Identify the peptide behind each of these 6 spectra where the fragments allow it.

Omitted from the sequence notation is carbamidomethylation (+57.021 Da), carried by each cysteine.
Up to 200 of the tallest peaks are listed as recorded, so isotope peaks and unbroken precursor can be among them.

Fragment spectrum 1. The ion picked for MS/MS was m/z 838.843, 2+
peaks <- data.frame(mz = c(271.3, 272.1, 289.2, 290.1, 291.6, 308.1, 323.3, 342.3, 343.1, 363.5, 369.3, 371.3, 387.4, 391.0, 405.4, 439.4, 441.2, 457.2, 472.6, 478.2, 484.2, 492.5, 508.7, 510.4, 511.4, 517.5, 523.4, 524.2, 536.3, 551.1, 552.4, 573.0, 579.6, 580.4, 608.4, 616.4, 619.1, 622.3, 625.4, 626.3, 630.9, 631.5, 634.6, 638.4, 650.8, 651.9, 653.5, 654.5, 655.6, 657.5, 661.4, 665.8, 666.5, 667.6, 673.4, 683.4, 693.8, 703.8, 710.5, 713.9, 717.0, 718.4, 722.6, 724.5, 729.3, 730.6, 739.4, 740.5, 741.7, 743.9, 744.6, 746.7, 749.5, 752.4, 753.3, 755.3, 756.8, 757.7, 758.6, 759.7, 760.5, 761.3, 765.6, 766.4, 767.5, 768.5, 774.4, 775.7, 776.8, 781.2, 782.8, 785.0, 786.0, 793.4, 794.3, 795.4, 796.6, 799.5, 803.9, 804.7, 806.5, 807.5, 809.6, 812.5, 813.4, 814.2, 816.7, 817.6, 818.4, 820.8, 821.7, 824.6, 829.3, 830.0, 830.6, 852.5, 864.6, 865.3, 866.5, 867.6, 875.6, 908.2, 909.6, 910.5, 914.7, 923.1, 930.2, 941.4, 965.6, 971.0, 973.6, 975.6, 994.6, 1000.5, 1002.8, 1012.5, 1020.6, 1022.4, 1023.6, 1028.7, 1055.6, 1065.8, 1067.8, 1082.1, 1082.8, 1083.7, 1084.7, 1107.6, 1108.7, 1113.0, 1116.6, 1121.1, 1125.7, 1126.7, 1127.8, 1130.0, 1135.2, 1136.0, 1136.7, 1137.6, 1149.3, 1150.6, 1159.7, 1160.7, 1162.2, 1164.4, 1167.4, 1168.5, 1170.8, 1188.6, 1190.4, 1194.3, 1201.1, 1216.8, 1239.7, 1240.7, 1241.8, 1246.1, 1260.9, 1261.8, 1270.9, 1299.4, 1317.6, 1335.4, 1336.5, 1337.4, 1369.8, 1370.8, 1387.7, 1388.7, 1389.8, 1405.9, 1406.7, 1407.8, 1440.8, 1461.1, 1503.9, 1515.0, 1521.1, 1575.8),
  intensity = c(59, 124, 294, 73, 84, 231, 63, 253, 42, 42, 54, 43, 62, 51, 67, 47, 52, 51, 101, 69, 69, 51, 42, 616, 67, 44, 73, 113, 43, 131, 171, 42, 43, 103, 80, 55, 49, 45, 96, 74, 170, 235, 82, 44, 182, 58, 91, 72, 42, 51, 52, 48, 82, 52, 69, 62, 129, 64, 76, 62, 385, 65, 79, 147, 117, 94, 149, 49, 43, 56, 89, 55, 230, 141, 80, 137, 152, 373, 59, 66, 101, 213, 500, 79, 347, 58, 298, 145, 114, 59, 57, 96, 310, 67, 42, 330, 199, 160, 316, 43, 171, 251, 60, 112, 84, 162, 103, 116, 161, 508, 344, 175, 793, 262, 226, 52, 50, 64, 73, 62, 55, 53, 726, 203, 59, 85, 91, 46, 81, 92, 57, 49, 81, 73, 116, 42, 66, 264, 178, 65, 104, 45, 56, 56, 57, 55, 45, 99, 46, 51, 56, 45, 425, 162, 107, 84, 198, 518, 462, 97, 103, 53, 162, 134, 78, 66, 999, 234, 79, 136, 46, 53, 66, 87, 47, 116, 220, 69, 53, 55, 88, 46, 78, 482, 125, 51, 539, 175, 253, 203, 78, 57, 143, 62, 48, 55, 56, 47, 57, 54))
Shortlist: {"KAAAPAPEEEMDECE": 0.99}
Intensity explained: 24%
Bonds covered: 11 of 14
Observed mass: 1675.671 Da
Peak identities: 308.1 (y2) | 552.4 (y4) | 683.4 (y5) | 812.5 (y6) | 941.4 (y7) | 1167.4 (y9) | 1335.4 (y11) | 1406.7 (y12) | 271.3 (b3) | 342.3 (b4) | 439.4 (b5) | 510.4 (b6) | 994.6 (b10) | 1125.7 (b11) | 1240.7 (b12) | 1369.8 (b13) | 765.6 (b14 2+) | 1317.6 (y11-H2O) | 492.5 (b6-H2O) | 1107.6 (b11-H2O) | 830.0 (p-H2O 2+) | 511.4 (b6 M+1) | 1126.7 (b11 M+1) | 1168.5 (y9 M+1) | 1336.5 (y11 M+1) | 1370.8 (b13 M+1) | 1407.8 (y12 M+1)

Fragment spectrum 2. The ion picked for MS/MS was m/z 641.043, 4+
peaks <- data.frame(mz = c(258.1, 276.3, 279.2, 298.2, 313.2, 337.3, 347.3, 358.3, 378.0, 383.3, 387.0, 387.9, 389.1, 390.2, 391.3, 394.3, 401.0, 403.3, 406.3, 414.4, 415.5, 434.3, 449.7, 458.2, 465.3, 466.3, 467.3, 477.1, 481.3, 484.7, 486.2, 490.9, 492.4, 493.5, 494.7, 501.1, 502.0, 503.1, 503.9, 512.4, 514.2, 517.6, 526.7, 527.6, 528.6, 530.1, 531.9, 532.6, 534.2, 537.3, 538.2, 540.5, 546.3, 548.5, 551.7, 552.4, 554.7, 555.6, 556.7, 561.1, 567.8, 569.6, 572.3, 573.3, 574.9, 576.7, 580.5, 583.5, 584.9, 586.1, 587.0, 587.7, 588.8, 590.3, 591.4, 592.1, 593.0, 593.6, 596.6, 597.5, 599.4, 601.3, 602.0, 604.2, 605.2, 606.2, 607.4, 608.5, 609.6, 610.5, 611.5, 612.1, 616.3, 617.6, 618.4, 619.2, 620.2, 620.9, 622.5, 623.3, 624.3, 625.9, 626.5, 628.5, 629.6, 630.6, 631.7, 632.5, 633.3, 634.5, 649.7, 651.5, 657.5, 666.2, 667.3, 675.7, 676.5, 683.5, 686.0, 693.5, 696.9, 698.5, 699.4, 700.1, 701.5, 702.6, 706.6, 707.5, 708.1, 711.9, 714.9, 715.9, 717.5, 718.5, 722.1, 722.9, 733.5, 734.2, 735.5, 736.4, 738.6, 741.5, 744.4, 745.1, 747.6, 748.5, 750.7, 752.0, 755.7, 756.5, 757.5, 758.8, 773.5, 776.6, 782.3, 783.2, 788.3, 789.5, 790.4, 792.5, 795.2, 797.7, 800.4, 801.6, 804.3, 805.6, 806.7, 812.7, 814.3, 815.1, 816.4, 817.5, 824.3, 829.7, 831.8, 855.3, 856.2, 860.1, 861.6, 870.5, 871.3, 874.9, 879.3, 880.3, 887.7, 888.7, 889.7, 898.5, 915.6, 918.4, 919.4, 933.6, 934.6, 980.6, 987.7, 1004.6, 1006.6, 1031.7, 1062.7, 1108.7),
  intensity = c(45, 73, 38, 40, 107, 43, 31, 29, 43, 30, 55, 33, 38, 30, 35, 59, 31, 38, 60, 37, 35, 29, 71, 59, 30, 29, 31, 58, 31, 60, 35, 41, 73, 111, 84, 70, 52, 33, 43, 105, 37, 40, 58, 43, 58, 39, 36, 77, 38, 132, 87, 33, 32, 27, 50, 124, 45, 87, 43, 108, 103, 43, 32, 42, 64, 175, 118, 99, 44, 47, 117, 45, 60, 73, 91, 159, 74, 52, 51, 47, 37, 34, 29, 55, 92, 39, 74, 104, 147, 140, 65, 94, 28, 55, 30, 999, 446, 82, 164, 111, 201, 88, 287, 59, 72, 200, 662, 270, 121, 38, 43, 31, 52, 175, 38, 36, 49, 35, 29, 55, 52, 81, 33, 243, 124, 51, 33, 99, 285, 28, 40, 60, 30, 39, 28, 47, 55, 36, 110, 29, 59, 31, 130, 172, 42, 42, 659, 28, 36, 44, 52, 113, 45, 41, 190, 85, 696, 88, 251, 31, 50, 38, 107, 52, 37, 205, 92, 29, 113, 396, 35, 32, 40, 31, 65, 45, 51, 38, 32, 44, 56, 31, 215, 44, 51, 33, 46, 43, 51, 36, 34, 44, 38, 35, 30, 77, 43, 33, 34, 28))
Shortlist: {"(ac)-QLHERVTQECSEY(ph)RALYEK": 0.40, "(ac)-QLHERVTQECSEYRALY(ph)EK": 0.30, "(ac)-QLHERVT(ph)QECSEYRALYEK": 0.15, "(ac)-QLHERVTQECS(ph)EYRALYEK": 0.05}
The site of the modification is ambiguous.
Observed mass: 2560.143 Da
Peak identities, taking the likeliest candidate: 552.4 (y4) | 700.1 (y10 2+) | 879.3 (y13 2+) | 788.3 (b6-NH3) | 789.5 (b6-NH3 M+1)

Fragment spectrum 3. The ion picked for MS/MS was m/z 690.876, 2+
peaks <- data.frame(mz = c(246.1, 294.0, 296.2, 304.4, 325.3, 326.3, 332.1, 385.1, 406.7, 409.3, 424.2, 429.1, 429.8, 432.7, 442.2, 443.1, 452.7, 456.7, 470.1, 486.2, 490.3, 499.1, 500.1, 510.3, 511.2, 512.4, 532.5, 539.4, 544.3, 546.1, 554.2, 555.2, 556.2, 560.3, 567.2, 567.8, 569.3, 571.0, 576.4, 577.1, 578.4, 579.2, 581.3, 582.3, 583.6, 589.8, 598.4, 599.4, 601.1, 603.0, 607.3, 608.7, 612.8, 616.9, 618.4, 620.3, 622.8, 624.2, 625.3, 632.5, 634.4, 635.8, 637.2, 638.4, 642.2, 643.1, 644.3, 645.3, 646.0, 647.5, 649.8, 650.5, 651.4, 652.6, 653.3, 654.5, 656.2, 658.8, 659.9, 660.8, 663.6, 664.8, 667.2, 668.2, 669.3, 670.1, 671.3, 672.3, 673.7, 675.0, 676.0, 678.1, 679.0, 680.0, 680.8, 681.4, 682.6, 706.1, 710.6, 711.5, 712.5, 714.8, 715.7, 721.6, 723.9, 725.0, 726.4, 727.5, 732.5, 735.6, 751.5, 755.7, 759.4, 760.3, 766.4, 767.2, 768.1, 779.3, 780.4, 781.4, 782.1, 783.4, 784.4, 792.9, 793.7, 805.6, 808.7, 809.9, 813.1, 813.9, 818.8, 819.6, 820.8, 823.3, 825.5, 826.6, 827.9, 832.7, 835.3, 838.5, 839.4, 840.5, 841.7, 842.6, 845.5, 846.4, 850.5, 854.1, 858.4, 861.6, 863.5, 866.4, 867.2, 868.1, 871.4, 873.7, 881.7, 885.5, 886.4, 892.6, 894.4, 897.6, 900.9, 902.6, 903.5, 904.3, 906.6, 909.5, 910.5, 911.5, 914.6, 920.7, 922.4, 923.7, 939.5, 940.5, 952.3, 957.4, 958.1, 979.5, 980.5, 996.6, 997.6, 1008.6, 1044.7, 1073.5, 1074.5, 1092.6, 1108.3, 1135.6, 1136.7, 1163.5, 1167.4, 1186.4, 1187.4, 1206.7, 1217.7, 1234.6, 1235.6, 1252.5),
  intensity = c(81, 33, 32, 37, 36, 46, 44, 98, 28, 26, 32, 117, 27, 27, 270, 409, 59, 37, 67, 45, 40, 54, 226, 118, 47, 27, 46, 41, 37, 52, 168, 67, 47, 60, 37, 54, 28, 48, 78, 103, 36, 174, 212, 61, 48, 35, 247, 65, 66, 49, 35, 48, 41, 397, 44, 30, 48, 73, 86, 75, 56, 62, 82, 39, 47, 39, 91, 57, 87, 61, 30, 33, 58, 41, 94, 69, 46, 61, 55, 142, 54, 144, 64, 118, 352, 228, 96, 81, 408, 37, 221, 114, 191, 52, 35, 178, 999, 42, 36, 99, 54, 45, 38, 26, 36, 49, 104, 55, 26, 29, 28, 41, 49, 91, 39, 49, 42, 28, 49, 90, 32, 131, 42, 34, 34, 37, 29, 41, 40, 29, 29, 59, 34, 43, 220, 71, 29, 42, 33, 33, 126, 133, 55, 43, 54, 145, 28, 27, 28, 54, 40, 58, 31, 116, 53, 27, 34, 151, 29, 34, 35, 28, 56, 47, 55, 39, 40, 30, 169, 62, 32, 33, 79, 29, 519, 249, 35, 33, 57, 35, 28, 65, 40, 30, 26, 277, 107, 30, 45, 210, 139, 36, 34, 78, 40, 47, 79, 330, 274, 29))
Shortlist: {"(-nh3)-QLCGNNIRPVVK": 0.99}
Intensity explained: 20%
Bonds covered: 6 of 11
Observed mass: 1379.737 Da
Peak identities: 246.1 (y2) | 598.4 (y5) | 711.5 (y6) | 825.5 (y7) | 385.1 (b3) | 783.4 (b7) | 1135.6 (b10) | 1234.6 (b11) | 581.3 (y5-NH3) | 424.2 (b4-H2O) | 653.3 (b6-NH3) | 442.2 (b4 or y4) | 939.5 (b8 or y8) | 582.3 (y5-NH3 M+1) | 599.4 (y5 M+1) | 712.5 (y6 M+1) | 784.4 (b7 M+1) | 826.6 (y7 M+1) | 1136.7 (b10 M+1) | 1235.6 (b11 M+1)

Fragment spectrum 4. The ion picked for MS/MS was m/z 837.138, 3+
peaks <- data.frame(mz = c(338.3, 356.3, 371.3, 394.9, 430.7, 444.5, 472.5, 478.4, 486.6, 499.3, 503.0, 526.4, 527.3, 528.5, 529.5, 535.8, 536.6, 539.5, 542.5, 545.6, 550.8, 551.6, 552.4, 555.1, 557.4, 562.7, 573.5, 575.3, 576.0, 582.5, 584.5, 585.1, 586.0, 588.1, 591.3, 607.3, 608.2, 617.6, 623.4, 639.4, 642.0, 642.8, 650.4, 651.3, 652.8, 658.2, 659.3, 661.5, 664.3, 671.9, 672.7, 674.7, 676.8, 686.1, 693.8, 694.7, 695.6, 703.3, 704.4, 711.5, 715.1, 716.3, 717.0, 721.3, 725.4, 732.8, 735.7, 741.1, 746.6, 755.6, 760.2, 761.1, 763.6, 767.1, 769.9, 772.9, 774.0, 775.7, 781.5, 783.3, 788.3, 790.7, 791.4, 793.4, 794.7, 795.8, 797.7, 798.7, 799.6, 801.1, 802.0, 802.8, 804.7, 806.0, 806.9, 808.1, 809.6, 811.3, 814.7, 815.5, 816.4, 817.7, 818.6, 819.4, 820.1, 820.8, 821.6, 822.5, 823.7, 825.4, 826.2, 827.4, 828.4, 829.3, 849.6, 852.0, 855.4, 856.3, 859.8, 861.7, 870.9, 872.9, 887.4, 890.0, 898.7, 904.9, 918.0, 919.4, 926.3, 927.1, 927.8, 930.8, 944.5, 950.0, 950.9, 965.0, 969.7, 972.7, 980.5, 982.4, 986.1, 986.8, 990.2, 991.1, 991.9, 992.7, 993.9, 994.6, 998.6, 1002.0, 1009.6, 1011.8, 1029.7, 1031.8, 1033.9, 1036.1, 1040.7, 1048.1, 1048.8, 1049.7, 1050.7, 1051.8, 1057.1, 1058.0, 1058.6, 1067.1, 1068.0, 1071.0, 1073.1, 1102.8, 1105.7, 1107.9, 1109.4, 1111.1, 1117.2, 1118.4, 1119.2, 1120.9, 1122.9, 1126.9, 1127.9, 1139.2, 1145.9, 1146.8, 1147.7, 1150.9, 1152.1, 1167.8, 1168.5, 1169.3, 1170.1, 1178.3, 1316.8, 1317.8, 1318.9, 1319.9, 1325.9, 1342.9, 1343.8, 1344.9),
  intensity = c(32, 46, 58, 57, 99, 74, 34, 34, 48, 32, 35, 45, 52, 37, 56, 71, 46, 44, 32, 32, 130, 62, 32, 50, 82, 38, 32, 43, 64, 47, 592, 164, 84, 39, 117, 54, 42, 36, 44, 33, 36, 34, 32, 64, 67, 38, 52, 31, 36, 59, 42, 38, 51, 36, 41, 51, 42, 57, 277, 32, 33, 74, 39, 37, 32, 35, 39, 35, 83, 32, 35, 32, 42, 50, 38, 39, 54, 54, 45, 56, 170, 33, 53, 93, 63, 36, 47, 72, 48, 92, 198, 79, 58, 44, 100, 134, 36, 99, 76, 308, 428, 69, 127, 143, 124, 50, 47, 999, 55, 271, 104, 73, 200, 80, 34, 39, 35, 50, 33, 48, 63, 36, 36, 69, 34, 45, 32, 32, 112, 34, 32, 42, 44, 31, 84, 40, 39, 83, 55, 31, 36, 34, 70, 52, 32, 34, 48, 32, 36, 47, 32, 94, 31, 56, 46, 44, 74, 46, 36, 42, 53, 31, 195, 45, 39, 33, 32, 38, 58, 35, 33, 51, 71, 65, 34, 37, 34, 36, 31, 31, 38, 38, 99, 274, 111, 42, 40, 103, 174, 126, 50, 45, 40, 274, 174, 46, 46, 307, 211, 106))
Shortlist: {"(ac)-AGARPGVHALQLEPPTVVETLRR": 0.99}
Intensity explained: 14%
Bonds covered: 7 of 22
Observed mass: 2508.392 Da
Peak identities: 1167.8 (y10) | 584.5 (y10 2+) | 1057.1 (y19 2+) | 552.4 (b6) | 788.3 (b8) | 550.8 (b11 2+) | 1342.9 (b13) | 819.4 (b16 2+) | 1168.5 (b22 2+) | 1343.8 (b13 M+1)

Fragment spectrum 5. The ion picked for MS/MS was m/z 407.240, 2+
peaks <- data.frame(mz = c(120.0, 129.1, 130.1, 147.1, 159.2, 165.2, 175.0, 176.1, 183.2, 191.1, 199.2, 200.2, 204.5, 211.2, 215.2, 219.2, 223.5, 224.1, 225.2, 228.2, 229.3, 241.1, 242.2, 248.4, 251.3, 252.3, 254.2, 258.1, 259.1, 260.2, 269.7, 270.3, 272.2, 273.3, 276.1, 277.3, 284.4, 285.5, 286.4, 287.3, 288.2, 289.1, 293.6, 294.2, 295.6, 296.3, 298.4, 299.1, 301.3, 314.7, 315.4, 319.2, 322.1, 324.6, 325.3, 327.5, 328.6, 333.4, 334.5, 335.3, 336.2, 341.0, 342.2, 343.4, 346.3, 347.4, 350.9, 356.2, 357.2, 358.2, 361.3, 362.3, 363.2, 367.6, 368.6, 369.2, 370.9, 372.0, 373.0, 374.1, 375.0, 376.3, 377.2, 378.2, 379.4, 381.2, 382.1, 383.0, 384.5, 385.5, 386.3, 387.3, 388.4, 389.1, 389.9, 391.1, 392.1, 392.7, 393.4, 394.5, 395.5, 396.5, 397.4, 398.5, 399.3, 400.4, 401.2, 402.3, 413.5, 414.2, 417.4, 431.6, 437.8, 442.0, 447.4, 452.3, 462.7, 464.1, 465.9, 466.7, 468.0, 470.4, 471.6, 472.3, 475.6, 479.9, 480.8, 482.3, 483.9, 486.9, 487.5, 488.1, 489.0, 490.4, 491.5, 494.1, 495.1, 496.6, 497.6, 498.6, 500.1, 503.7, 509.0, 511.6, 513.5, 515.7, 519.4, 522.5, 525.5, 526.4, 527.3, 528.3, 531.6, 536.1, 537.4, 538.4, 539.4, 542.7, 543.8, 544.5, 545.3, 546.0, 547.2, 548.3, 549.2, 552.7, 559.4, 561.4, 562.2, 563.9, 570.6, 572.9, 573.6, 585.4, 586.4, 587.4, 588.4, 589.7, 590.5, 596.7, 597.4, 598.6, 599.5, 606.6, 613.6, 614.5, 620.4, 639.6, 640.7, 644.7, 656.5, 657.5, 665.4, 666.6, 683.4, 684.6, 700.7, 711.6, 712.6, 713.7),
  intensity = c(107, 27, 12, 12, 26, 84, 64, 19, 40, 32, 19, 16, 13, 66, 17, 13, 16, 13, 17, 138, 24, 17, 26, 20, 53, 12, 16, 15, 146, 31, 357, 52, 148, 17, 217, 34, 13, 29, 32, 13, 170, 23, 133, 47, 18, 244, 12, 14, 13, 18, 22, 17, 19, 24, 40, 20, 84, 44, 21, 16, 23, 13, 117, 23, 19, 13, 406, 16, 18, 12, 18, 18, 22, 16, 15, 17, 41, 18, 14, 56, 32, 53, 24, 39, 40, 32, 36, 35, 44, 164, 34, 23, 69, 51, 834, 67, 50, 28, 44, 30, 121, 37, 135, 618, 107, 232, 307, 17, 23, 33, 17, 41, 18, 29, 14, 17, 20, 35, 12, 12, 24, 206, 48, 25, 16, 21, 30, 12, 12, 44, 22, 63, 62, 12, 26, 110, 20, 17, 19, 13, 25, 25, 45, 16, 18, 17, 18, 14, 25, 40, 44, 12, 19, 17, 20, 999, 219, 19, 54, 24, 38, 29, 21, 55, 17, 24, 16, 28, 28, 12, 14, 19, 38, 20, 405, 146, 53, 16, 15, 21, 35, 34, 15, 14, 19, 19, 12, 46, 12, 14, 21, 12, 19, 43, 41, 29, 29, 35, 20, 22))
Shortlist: no confident match
Observed mass: 812.465 Da

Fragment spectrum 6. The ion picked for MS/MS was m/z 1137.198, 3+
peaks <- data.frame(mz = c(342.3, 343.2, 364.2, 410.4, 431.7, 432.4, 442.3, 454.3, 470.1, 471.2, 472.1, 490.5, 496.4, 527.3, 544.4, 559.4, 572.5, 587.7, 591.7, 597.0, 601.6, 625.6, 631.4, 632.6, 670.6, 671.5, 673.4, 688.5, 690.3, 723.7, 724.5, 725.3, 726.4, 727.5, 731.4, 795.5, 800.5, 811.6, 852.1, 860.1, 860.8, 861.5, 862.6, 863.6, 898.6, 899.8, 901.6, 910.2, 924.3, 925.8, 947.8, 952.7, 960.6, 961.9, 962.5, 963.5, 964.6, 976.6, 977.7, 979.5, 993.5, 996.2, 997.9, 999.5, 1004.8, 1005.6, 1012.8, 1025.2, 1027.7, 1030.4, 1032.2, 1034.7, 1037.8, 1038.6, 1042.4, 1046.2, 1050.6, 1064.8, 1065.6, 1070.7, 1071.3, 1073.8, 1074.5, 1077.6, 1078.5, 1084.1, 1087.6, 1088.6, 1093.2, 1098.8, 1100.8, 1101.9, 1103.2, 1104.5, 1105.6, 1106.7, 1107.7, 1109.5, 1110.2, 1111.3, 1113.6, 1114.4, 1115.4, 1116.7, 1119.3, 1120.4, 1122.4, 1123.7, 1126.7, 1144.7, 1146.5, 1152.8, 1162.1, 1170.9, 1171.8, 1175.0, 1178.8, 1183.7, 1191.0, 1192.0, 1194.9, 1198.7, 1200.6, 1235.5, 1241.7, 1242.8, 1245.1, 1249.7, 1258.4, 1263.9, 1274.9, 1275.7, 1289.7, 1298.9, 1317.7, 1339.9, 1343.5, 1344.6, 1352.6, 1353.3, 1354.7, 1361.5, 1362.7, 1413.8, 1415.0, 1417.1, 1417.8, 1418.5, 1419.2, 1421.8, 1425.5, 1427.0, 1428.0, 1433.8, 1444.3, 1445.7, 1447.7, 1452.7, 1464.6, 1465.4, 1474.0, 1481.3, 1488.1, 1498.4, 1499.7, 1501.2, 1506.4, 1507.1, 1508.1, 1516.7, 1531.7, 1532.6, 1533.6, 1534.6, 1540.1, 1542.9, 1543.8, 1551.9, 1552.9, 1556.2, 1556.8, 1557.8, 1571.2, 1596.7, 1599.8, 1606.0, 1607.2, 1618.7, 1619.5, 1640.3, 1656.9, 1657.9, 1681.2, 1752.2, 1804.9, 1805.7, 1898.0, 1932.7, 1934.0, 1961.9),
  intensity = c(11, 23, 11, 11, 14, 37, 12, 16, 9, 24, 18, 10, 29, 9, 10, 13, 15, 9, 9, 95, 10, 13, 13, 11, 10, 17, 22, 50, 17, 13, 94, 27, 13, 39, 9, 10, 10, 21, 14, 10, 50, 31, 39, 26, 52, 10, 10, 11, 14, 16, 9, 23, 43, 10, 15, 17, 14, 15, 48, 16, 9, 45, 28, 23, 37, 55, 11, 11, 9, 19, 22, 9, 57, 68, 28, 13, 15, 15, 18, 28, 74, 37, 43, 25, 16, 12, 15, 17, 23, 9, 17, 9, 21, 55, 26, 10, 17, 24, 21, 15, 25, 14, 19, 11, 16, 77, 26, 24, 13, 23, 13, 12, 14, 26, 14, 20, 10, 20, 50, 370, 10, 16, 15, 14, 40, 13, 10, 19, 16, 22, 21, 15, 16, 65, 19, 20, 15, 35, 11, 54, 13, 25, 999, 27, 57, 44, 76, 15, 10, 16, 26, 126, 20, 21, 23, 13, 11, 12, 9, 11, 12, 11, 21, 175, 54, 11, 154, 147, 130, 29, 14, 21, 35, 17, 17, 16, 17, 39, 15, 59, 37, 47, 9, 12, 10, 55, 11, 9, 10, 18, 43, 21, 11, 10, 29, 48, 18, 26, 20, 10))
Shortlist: no peptide assigned
Observed mass: 3408.572 Da

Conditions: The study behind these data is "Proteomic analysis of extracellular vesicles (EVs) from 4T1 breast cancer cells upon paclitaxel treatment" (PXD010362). Taxon: Mus musculus. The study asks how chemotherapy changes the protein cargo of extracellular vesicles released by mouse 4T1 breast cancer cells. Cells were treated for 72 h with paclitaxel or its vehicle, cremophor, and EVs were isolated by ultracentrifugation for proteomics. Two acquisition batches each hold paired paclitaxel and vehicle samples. MS/MS acquired on LTQ Orbitrap Elite. MS2 resolution: low (0.5 m/z tolerance).